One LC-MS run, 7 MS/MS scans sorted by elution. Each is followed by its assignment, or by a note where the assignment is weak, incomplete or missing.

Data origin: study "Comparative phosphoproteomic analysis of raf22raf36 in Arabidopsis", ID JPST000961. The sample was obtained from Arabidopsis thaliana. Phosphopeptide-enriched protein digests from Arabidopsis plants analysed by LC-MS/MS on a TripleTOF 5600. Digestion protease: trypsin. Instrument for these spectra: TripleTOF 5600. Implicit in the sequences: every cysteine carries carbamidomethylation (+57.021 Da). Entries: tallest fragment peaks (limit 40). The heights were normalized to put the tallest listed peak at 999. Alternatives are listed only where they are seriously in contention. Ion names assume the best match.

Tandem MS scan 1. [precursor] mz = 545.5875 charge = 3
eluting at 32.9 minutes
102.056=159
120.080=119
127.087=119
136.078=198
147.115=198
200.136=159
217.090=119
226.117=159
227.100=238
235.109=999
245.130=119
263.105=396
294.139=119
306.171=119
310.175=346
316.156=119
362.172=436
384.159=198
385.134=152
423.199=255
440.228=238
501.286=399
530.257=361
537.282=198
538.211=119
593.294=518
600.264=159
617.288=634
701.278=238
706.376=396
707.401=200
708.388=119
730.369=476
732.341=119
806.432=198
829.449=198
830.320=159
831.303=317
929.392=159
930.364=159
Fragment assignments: imm(E) = 102.056, imm(Y) = 136.078, y1+ = 147.115, y2+ = 310.175, b5-H3PO4+ = 440.228, b5+ = 538.211, y5+ = 593.294, b6+ = 701.278, y6+ = 706.376, b7-H3PO4+ = 732.341, b7+ = 830.320, b8+ = 929.392
Peptide: KAS(ph)GNYEVLGPEYK (fairly confident)
Formula: C70H108N17O26P
Precursor error: +1.1 ppm
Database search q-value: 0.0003
Neutral mass: 1633.741 Da

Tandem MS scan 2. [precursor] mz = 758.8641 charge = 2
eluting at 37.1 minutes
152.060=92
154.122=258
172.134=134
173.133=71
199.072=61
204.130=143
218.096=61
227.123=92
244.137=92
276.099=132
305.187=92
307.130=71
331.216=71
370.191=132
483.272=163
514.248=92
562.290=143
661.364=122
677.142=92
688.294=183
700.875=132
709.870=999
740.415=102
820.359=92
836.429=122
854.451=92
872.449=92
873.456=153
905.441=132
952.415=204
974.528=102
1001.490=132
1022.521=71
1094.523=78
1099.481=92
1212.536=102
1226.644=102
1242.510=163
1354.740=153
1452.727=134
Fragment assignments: y2+ = 204.130, b2+ = 244.137, y3+ = 305.187, b4-H3PO4+ = 370.191, b5-H3PO4+ = 483.272, precursor-H3PO4++ = 709.870, b8-H3PO4+ = 740.415, b8-H2O+ = 820.359, b9-H3PO4+ = 854.451, b9+ = 952.415, b10-H3PO4+ = 1001.490, b10+ = 1099.481, b11+ = 1212.536
Peptide: SRGS(ph)LGSLNM(ox)ITGK (leaning); else SRGSLGS(ph)LNM(ox)ITGK (doubtful); else S(ph)RGSLGSLNM(ox)ITGK (doubtful)
Same sequence; the site is what is uncertain.
Neutral mass: 1515.714 Da

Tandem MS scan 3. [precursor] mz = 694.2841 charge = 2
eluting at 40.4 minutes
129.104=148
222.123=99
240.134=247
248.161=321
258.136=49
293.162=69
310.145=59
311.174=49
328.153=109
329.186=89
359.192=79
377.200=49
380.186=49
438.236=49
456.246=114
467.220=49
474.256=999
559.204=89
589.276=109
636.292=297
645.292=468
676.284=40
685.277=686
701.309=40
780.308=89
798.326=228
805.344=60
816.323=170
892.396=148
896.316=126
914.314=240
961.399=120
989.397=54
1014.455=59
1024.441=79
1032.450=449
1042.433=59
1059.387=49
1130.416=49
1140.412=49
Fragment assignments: y1-H2O+ = 129.104, b2-H2O+ = 240.134, y2+ = 248.161, b3-H2O+ = 311.174, internal PET = 328.153, b3+ = 329.186, y3-H2O+ = 359.192, y3+ = 377.200, y4-H2O+ = 456.246, y4+ = 474.256, y5+ = 589.276, precursor-H3PO4++ = 645.292, precursor-H2O++ = 685.277, b7-H3PO4+ = 701.309, y7+ = 805.344, b8-H3PO4+ = 816.323, y8+ = 892.396, b8-H2O+ = 896.316, b8+ = 914.314, y9-H3PO4+ = 961.399, y10-H3PO4+ = 1032.450, b10-H3PO4+ = 1042.433, y9+ = 1059.387, y10+ = 1130.416, b10+ = 1140.412
Peptide: EKAS(ph)SSEDPETK (fairly confident); else EKASS(ph)SEDPETK (doubtful)
Same sequence; the site is what is uncertain.
Formula: C52H87N14O28P
Precursor error: -1.1 ppm
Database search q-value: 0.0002
Neutral mass: 1386.554 Da

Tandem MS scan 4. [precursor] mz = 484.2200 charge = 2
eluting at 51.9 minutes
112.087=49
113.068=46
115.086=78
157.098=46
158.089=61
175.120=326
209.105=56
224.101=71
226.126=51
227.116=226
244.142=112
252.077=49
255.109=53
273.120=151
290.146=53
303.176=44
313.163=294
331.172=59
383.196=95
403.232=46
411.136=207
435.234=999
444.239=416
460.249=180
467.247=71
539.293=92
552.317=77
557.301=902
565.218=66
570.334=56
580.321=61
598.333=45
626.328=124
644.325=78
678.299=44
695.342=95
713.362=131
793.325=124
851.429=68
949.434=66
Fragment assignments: imm(R-NH3) = 112.087, y1-NH3+ = 158.089, y1+ = 175.120, b2-H2O+ = 226.126, b2-NH3+ = 227.116, b2+ = 244.142, y2-NH3+ = 273.120, y2+ = 290.146, b3-H3PO4+ = 313.163, internal PGID = 383.196, y3+ = 403.232, b3+ = 411.136, precursor-H3PO4++ = 435.234, y4+ = 460.249, y5-H2O+ = 539.293, y5+ = 557.301, b5+ = 565.218, b6-H3PO4+ = 580.321, y6-H3PO4+ = 626.328, b6+ = 678.299, b7-H3PO4+ = 695.342, b7+ = 793.325
Peptide: SRS(ph)PGIDR (confident)
Formula: C35H63N14O16P
Precursor error: -3.1 ppm
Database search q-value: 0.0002
Neutral mass: 966.425 Da

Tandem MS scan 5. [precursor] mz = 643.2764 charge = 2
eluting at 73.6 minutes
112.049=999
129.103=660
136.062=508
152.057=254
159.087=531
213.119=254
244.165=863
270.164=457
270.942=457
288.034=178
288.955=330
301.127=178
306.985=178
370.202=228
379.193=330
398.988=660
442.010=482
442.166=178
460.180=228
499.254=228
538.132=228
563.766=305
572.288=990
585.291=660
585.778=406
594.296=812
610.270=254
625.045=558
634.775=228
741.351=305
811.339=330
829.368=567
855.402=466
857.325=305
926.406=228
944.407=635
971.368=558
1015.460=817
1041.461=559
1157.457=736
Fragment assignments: y1-H2O+ = 129.103, y2+ = 244.165, precursor-H3PO4++ = 594.296, precursor-NH3++ = 634.775, y7+ = 857.325, b8-H3PO4+ = 944.407, y8+ = 971.368, b9-H3PO4+ = 1041.461, y9+ = 1157.457
Peptide: KWNSEETS(ph)PK (fairly confident); else KWNSEET(ph)SPK (doubtful)
Same sequence; the site is what is uncertain.
Formula: C52H81N14O22P
Precursor error: -0.4 ppm
Neutral mass: 1284.538 Da

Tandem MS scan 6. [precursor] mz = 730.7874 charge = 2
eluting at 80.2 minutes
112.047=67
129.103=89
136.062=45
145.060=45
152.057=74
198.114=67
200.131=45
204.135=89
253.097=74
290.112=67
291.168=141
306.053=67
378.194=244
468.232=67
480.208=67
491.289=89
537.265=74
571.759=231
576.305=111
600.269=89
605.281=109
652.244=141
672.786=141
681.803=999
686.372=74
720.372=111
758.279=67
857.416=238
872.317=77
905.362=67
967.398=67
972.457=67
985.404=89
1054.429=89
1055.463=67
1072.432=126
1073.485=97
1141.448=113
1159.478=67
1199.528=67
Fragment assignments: y1-H2O+ = 129.103, internal SG = 145.060, y2+ = 204.135, internal DH = 253.097, b3-H3PO4+ = 290.112, y3+ = 291.168, y4+ = 378.194, y5+ = 491.289, y11-H3PO4++ = 571.759, y12-H3PO4++ = 600.269, precursor-H3PO4++ = 681.803, b7-H3PO4+ = 758.279, y8+ = 857.416, b8-H3PO4+ = 872.317, y9+ = 972.457, b9-H3PO4+ = 985.404, y10-H2O+ = 1055.463, b10-H3PO4+ = 1072.432, y10+ = 1073.485, b11-H3PO4+ = 1159.478, y12-H3PO4+ = 1199.528
Peptide: YGS(ph)TDHDNLSSGK (fairly confident)
Formula: C56H86N17O27P
Precursor error: -1.0 ppm
Neutral mass: 1459.560 Da

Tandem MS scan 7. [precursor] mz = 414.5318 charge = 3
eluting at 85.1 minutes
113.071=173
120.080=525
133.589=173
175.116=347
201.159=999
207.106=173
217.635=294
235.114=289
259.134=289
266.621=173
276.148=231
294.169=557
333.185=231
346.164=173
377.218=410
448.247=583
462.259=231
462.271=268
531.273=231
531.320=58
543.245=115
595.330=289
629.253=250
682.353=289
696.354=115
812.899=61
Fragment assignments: imm(F) = 120.080, y1+ = 175.116, b2+ = 294.169, y3+ = 377.218, y4+ = 448.247, b4-H3PO4+ = 462.259, y9++ = 543.245, y5+ = 595.330, b5-H2O+ = 629.253, y6+ = 682.353, b6-H3PO4+ = 696.354
Peptide: RHS(ph)VSFATTR (confident)
Formula: C49H81N18O18P
Precursor error: +1.8 ppm
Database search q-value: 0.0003
Neutral mass: 1240.574 Da